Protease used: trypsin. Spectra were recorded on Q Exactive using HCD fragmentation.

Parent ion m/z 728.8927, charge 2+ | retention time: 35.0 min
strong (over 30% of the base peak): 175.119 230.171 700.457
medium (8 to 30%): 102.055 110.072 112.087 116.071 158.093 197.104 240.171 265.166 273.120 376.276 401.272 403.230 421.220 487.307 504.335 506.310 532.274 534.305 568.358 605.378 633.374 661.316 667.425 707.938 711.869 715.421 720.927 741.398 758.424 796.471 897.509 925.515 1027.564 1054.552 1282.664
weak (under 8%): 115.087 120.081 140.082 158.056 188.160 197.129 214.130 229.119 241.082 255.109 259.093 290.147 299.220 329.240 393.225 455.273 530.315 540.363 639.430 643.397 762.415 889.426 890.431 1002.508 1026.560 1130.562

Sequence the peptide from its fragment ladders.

With a charge of 2+, the precursor at m/z 728.8927 amounts to 1455.771 Da as a neutral molecule.

Series: y; read from: C-terminus; start: water plus a proton (19.018):
y1 175.119: +156.101 = R
y2 290.147: +115.028 = D
y3 403.230: +113.083 = L/I
y4 532.274: +129.044 = E
y5 661.316: +129.042 = E
The whole peptide (MH+) lies 795.46 above the last y ion, matching an open gap

b ions, from the N-terminus, starting at a proton (1.007):
b1 329.240: +328.233 = V with the terminal +229.16
b? 796.471: +467.231 = an open gap
b? 925.515: +129.044 = E
b? 1054.552: +129.037 = E
b? 1282.664: +228.112 = perhaps D + L/I, or E + V, or M + P (order unknown)
Whole peptide (MH+, less water) minus the last b ion: 156.10 = R

These steps get as far as (tmt)-V[467.231]EELDR, leaving the gaps open. I and L are not distinguished.

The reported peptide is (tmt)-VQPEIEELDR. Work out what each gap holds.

- QPEI: calculated 467.238, observed 467.231
Whole peptide: calculated 1455.777 Da, measured 1455.771.

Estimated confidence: 0.90
Labelled peaks:
102.055	imm E
112.087	imm R-NH3
158.093	y1-NH3
175.119	y1
230.171	cleaved tag
273.120	y2-NH3
290.147	y2
329.240	b1
403.230	y3
532.274	y4
661.316	y5
796.471	b5
925.515	b6
1054.552	b7
1282.664	b9